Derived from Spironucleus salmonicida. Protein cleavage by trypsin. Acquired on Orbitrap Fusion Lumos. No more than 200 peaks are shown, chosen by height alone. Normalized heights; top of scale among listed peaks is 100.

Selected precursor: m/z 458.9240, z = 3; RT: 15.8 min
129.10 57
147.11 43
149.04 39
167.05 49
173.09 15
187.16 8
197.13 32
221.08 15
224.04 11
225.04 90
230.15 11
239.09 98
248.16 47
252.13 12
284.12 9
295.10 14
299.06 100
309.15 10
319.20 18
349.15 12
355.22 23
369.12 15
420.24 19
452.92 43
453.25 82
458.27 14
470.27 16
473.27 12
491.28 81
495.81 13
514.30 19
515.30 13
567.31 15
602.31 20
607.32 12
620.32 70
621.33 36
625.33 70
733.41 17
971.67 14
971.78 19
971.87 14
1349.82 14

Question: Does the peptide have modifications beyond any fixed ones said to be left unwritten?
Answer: Modifications to report: none.

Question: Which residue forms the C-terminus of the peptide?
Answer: The residue is lysine (K).

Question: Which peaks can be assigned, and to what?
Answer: 147.11 y1 +K | 248.16 y2 +T | 319.20 y3 +A | 420.24 y4 +T | 491.28 y5 +A | 620.32 y6 +E | 733.41 y7 +I | 567.31 y11(2+) | 514.30 b5 | 129.10 y1-H2O | 230.15 y2-H2O | 473.27 y5-H2O | 602.31 y6-H2O | 625.33 b6-NH3 | 452.92 parent-H2O(3+) | 173.09 int. AT | 515.30 b5 M+1 | 621.33 y6 M+1

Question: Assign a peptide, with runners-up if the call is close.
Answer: QLSKGQIEATATK, 0.99

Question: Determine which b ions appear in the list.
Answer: b5.

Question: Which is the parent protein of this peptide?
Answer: FtsJ cell division protein (SS50377_13400, V6LSC1), residues 681 to 693.

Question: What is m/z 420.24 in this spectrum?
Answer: That peak, m/z 420.24, is y4: the last 4 residues (TATK), charge 1+.

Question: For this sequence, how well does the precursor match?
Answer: Using the theoretical m/z of 458.9244, one obtains an error of -0.9 ppm.